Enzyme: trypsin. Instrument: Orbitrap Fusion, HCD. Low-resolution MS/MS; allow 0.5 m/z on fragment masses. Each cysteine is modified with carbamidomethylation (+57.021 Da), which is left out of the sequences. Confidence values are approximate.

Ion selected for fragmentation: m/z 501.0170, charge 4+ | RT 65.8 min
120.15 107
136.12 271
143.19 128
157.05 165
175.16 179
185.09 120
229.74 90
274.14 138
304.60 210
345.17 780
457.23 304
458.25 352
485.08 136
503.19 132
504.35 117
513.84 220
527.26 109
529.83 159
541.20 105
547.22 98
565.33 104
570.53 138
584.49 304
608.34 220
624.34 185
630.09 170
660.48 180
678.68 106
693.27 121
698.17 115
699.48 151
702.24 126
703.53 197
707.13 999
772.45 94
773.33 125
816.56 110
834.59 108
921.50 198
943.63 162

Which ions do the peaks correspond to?
immonium F = 120.15, y1-H2O = 157.05, y1 = 175.16, y4++ = 229.74, y2 = 274.14, y3 = 345.17, y4 = 458.25, b4-H2O = 527.26, y10++ = 529.83, b9++ = 541.20, y11++ = 565.33, b10++ = 584.49, b5 = 660.48, b12++ = 678.68, y7 = 703.53, b13++ = 707.13, b14++ = 772.45, b6 = 773.33, y8 = 834.59, y9 = 921.50, b8 = 943.63

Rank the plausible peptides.
IQRFDIVAHSMGGMLAVR
Estimated confidence: 99%

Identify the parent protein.
Alpha/beta hydrolase (KEC54_17330, A0AAX3W9T6), residues 139 to 156 (shared; other genes: 1).

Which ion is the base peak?
The identity of the m/z 707.13 peak is b13++: the first 13 residues (IQRFDIVAHSMGG), charge 2+.